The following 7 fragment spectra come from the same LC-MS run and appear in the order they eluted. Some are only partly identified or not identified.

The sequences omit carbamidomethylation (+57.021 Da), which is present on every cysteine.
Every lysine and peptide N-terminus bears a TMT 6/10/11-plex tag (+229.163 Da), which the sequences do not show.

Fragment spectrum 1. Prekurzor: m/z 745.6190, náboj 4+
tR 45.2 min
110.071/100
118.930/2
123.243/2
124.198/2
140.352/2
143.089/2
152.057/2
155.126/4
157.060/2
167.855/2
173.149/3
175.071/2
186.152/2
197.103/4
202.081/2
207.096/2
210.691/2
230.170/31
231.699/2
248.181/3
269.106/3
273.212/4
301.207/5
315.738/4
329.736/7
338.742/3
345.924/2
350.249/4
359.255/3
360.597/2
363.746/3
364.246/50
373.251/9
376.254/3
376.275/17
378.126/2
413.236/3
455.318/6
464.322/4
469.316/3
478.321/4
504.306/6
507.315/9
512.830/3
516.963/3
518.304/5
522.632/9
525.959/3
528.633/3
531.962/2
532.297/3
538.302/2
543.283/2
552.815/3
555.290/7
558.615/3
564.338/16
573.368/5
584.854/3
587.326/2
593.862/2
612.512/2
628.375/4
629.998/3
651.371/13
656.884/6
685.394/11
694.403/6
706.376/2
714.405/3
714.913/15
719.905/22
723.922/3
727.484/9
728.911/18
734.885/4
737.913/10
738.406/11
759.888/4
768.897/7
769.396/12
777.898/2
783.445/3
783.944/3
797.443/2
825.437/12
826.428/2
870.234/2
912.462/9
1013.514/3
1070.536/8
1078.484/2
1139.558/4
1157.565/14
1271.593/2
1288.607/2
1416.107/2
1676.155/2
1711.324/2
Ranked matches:
- AKS[Phospho]PISSGSGGSHMSGTSSSSGMK, probability 99%
Mods: phosphorylation on S3
Explained intensity: 64%
From protein: Mediator of RNA polymerase II transcription subunit 1 (MED1, Q15648)
Location: 1221-1244
Fragment ions: imm. H = 110.071 | internal SS-H2O = 157.060 | internal SS = 175.071 | internal GSG = 202.081 | intact tag = 230.170 | internal HM = 269.106 | a1 = 273.212 | b1 = 301.207 | b2++ = 329.736 | b3-H3PO4++ = 364.246 | y1 = 376.275 | b3++ = 413.236 | b5-H3PO4++ = 469.316 | y2 = 507.315 | b6-H3PO4++ = 512.830 | b5++ = 518.304 | b6-H2O++ = 552.815 | y3 = 564.338 | b8-H3PO4++ = 584.854 | b9-H3PO4++ = 628.375 | y4 = 651.371 | b10-H3PO4++ = 656.884 | b11-H3PO4++ = 685.394 | b3-H3PO4 = 727.484 | b12-H3PO4++ = 728.911 | y5 = 738.406 | b12-H2O++ = 768.897 | b12-H2O++ M+1 = 769.396 | b12++ = 777.898 | b13-H3PO4++ = 797.443 | y6 = 825.437 | y7 = 912.462 | y8 = 1013.514 | y9 = 1070.536 | y10-H2O = 1139.558 | y10 = 1157.565 | y11 = 1288.607

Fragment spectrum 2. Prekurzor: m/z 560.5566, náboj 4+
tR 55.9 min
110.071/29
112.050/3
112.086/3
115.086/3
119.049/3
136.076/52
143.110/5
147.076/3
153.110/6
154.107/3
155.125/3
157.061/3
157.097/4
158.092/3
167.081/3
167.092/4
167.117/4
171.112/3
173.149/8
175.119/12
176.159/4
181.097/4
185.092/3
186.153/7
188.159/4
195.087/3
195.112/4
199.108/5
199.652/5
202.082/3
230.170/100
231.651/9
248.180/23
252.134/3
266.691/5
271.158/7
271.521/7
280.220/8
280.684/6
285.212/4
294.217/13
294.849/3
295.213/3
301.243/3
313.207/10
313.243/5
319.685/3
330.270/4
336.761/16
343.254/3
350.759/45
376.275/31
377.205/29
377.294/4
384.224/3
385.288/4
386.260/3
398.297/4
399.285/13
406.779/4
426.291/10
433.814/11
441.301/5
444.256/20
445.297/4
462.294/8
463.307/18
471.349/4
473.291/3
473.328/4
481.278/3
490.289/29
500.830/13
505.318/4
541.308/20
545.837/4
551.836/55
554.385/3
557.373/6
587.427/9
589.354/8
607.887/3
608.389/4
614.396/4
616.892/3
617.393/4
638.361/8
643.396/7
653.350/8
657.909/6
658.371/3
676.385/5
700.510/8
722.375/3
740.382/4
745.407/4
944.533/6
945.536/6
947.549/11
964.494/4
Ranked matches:
- M[Oxidation]IYSSSNLKT[Phospho]PSK, probability 98%
Mods: oxidation on M1 and phosphorylation on T10
Explained intensity: 41%
From protein: RNA-binding protein 27 (RBM27, Q9P2N5)
Location: 787-799
Fragment ions: imm. Y = 136.076 | intact tag = 230.170 | y3++ = 280.684 | y1 = 376.275 | b1 = 377.205 | b2-CH4SO = 426.291 | y2-H2O = 445.297 | a2 = 462.294 | y2 = 463.307 | b2 = 490.289 | y5-H3PO4++ = 500.830 | y5-NH3++ = 541.308 | y6-H3PO4++ = 557.373 | b3-CH4SO = 589.354 | y7-H3PO4++ = 614.396 | y4-H3PO4 = 643.396 | b3 = 653.350 | y8-H3PO4++ = 657.909 | b4-CH4SO = 676.385 | b4-H2O = 722.375 | b4 = 740.382 | b7-CH4SO = 964.494

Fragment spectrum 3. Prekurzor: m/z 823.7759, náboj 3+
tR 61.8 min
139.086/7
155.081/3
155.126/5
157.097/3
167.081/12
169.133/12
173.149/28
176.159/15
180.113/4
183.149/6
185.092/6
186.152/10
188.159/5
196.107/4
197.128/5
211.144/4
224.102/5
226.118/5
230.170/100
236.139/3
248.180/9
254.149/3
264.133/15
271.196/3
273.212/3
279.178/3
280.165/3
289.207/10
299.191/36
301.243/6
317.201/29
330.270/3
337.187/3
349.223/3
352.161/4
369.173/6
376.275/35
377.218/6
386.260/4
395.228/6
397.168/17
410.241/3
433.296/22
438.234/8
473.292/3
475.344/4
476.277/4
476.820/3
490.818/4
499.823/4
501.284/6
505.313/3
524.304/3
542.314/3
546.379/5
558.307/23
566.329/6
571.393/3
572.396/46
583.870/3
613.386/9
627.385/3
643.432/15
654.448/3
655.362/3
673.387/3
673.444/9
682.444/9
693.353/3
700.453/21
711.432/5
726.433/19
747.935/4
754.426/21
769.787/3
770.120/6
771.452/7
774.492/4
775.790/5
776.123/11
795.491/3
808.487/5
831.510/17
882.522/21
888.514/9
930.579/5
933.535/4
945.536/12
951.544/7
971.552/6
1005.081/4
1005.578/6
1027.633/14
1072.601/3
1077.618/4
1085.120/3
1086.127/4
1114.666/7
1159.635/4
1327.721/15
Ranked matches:
- SPQVKPAST[Phospho]M[Oxidation]GMGPLGK, probability 60%
- SPQVKPAS[Phospho]TM[Oxidation]GMGPLGK, probability 20%
- S[Phospho]PQVKPASTM[Oxidation]GMGPLGK, probability 15%
From protein: Treacle protein (TCOF1, Q13428)
Location: 503-519
Fragment ions (best match): intact tag = 230.170 | a1 = 289.207 | b1 = 317.201 | y1 = 376.275 | a2 = 386.260 | y2 = 433.296 | b5-H2O++ = 490.818 | b5++ = 499.823 | b3-H2O = 524.304 | b3 = 542.314 | y3 = 546.379 | b7++ = 583.870 | internal KPAS = 613.386 | b8++ = 627.385 | y4 = 643.432 | internal PQVK = 682.444 | y5 = 700.453 | y7 = 888.514 | y8-CH4SO = 971.552

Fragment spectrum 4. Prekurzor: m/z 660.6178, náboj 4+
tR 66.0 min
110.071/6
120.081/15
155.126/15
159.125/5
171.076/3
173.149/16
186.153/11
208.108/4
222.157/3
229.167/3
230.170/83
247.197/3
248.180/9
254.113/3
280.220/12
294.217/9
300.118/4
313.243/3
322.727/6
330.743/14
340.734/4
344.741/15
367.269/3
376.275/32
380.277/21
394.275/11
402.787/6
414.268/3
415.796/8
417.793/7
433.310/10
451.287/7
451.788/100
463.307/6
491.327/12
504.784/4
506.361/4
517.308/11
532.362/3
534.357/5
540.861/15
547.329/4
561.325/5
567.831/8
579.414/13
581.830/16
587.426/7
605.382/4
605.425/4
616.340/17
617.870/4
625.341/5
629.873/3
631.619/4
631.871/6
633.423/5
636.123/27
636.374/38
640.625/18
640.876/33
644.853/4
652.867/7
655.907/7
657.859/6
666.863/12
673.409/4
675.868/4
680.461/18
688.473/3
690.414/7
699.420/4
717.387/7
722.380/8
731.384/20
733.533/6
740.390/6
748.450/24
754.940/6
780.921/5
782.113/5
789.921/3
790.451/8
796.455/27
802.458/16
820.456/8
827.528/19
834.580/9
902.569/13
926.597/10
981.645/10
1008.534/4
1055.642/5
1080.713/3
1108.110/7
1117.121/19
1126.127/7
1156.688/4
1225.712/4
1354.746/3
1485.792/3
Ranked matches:
- KTVDMES[Phospho]TEVFTKK, probability 95%
Mods: phosphorylation on S7
Explained intensity: 49%
From protein: Alpha-S2-casein (CSN1S2, P02663)
Location: 152-165
Fragment ions: imm. F = 120.081 | intact tag = 230.170 | b1++ = 294.217 | b2++ = 344.741 | y2++ = 367.269 | y1 = 376.275 | b3++ = 394.275 | y3++ = 417.793 | b4++ = 451.788 | y4++ = 491.327 | b5++ = 517.308 | y5++ = 540.861 | b6++ = 581.830 | b1 = 587.426 | y6++ = 605.382 | b7-H3PO4++ = 616.340 | prec-H3PO4++++ = 636.123 | prec-H3PO4++++ M+1 = 636.374 | y7++ = 655.907 | b8-H3PO4++ = 666.863 | b2 = 688.473 | y8-H3PO4++ = 690.414 | b9-H3PO4++ = 731.384 | y2 = 733.533 | y9-H3PO4++ = 754.940 | b10-H3PO4++ = 780.921 | y10-H3PO4++ = 820.456 | y3 = 834.580 | b4 = 902.569 | y4 = 981.645 | y5 = 1080.713

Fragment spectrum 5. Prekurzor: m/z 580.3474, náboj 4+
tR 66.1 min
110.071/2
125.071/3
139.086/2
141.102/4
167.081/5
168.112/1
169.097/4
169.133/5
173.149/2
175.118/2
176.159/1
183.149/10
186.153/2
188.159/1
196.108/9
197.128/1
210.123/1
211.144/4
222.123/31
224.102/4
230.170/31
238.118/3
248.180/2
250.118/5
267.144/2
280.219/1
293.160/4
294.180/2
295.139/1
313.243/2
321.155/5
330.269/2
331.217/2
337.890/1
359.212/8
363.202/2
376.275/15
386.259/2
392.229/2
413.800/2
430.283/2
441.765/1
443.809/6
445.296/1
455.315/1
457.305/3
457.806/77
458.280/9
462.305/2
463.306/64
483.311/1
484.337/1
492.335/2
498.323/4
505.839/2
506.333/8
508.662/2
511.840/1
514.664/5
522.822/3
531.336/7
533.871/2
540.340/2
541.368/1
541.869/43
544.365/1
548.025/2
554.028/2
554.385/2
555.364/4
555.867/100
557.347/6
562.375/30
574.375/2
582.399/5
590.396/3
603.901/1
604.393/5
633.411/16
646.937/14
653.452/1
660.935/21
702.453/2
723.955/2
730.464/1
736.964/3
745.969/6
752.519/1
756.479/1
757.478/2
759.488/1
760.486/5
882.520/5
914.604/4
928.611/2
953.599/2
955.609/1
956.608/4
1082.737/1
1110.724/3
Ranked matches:
- EVVKPVPIT[Phospho]SPAVSK, probability 60%
- EVVKPVPITS[Phospho]PAVSK, probability 40%
From protein: PDZ and LIM domain protein 5 (PDLIM5, Q96HC4)
Location: 102-116
Fragment ions (best match): internal PA-CO = 141.102 | internal PA = 169.097 | internal PV-CO = 169.133 | internal PI-CO = 183.149 | internal PV = 197.128 | internal PI = 211.144 | intact tag = 230.170 | internal PVP = 294.180 | a1 = 331.217 | b1 = 359.212 | y1 = 376.275 | a2 = 430.283 | y2-H2O = 445.296 | internal KP = 455.315 | b4++ = 457.806 | b2 = 458.280 | y2 = 463.306 | b5++ = 506.333 | y3-H2O = 544.365 | internal VKP = 554.385 | b6++ = 555.867 | b3 = 557.347 | y3 = 562.375 | b7++ = 604.393 | y4 = 633.411 | internal VVKP = 653.452 | b8++ = 660.935 | b9-H3PO4++ = 702.453 | y5 = 730.464 | b10-H3PO4++ = 745.969 | b4 = 914.604 | a6 = 1082.737 | b6 = 1110.724

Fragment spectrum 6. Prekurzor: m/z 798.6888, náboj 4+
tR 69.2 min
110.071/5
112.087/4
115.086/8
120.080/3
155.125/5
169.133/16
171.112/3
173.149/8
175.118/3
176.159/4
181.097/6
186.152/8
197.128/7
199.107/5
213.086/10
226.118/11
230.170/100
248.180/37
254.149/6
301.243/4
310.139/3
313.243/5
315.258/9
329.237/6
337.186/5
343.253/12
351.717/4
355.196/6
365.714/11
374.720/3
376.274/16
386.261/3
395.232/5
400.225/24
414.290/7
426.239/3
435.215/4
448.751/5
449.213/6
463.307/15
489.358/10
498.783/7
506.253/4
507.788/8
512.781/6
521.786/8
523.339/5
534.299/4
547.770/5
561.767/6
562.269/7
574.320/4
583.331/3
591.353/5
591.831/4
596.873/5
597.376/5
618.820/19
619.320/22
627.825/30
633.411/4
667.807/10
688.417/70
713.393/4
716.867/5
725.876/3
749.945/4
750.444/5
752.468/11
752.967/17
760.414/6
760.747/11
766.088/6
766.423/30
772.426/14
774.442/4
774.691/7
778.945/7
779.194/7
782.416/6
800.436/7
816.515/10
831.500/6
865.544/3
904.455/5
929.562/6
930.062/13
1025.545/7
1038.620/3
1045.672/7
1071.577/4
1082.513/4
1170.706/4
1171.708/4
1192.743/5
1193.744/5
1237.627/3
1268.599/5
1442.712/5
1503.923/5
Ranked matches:
- IACRS[Phospho]PQPDPVGTPTIFKPQSK, probability 99%
Mods: phosphorylation on S5
Explained intensity: 52%
From protein: Proliferation marker protein Ki-67 (MKI67, P46013)
Location: 2219-2240
Fragment ions: imm. R-NH3 = 112.087 | imm. F = 120.080 | intact tag = 230.170 | internal PVG = 254.149 | internal PDP = 310.139 | a1 = 315.258 | b1 = 343.253 | internal PVGT = 355.196 | b4++ = 365.714 | y1 = 376.274 | b5-H3PO4++ = 400.225 | b2 = 414.290 | b6-H3PO4++ = 448.751 | b5++ = 449.213 | y2 = 463.307 | b7-H3PO4++ = 512.781 | y5++ = 523.339 | b7++ = 561.767 | b7++ M+1 = 562.269 | b3 = 574.320 | y6++ = 596.873 | y6++ M+1 = 597.376 | b9-H3PO4++ = 618.820 | b9-H3PO4++ M+1 = 619.320 | b9++ = 667.807 | y4 = 688.417 | b4-NH3 = 713.393 | y9++ = 752.468 | y9++ M+1 = 752.967 | internal PTIFK = 816.515 | y11++ = 831.500 | y13++ = 929.562 | y13++ M+1 = 930.062 | y5 = 1045.672 | y6 = 1192.743 | y6 M+1 = 1193.744 | y9 = 1503.923

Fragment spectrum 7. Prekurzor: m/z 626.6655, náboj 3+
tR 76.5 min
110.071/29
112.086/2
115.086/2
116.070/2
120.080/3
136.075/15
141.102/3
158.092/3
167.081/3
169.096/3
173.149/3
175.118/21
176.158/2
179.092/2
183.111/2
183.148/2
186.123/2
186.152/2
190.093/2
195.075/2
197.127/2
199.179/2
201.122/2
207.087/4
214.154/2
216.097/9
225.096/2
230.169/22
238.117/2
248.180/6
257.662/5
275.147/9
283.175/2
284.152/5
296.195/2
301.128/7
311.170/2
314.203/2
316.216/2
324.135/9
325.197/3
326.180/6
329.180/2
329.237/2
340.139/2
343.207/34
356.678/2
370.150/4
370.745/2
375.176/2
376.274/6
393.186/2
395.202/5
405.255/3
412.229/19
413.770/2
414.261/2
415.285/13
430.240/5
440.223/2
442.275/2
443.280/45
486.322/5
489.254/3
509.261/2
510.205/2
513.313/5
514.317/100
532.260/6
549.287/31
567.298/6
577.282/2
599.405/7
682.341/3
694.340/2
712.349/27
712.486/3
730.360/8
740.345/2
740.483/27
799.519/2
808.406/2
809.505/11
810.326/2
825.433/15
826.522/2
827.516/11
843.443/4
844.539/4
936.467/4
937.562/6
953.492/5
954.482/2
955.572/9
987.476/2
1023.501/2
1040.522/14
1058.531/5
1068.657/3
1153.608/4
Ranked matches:
- NVALLSQLYHS[Phospho]PAR, probability 99%
Mods: phosphorylation on S11
Explained intensity: 76%
From protein: ELAV-like protein 1 (ELAVL1, Q15717)
Location: 192-205
Fragment ions: imm. H = 110.071 | imm. R-NH3 = 112.086 | imm. Y = 136.075 | internal PA-CO = 141.102 | y1-NH3 = 158.092 | internal PA = 169.096 | y1 = 175.118 | internal LS-H2O = 183.111 | internal LS = 201.122 | internal SQ = 216.097 | intact tag = 230.169 | y5-H3PO4++ = 275.147 | internal LLS-H2O = 296.195 | internal YH = 301.128 | internal LSQ-H2O = 311.170 | internal LLS = 314.203 | a1 = 316.216 | y5++ = 324.135 | y3-H2O = 325.197 | y3-NH3 = 326.180 | internal LSQ = 329.180 | y3 = 343.207 | y6-H3PO4++ = 356.678 | y4-H3PO4 = 412.229 | a2 = 415.285 | b2 = 443.280 | a3 = 486.322 | y4 = 510.205 | b3 = 514.317 | y5-H3PO4 = 549.287 | y6-H3PO4 = 712.349 | a5 = 712.486 | b5 = 740.483 | a6 = 799.519 | b12-NH3++ = 808.406 | b6-H2O = 809.505 | y6 = 810.326 | y7-H3PO4 = 825.433 | b6 = 827.516 | b7-H2O = 937.562 | y8-H3PO4 = 953.492 | b7 = 955.572 | y9-H3PO4 = 1040.522 | b8 = 1068.657 | y10-H3PO4 = 1153.608

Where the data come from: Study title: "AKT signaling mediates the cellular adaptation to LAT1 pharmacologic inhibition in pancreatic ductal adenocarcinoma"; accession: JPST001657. Material from Homo sapiens was analysed. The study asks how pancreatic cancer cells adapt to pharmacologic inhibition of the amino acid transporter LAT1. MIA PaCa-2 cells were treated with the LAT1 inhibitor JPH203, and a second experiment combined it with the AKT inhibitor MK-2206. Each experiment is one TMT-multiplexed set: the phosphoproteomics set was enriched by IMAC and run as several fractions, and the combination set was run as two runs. Protein digestion was performed with trypsin. Tandem mass spectra were obtained on Q Exactive.